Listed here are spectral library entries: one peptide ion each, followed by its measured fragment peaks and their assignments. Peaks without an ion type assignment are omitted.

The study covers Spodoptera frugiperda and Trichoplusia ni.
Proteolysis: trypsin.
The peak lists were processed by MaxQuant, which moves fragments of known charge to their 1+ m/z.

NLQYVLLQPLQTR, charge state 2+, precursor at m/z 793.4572
200.141 (I=23) a2
228.133 (I=8) b2
292.129 (I=12) int QY
356.194 (I=40) b3
519.259 (I=12) b4
614.369 (I=55) y5
742.424 (I=40) y6
855.507 (I=58) y7
968.586 (I=100) y8
1067.667 (I=64) y9
1230.728 (I=55) y10
1358.792 (I=12) y11
Confidence: 99%

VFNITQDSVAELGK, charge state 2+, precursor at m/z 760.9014
120.081 (I=26) imm. F
129.102 (I=4) y1-H2O
147.112 (I=6) y1
200.140 (I=22) int NI-CO
204.135 (I=14) y2
219.150 (I=31) a2
228.136 (I=4) int NI
247.145 (I=22) b2
262.119 (I=16) int FN
317.219 (I=15) y3
361.186 (I=53) b3
446.267 (I=16) y4
499.282 (I=4) y5-H2O
517.302 (I=15) y5
703.404 (I=8) y7
818.426 (I=23) y8
929.457 (I=6) y9-NH3
946.488 (I=15) y9
1047.531 (I=100) y10
1160.610 (I=11) y11
1274.659 (I=32) y12
Confidence: 99%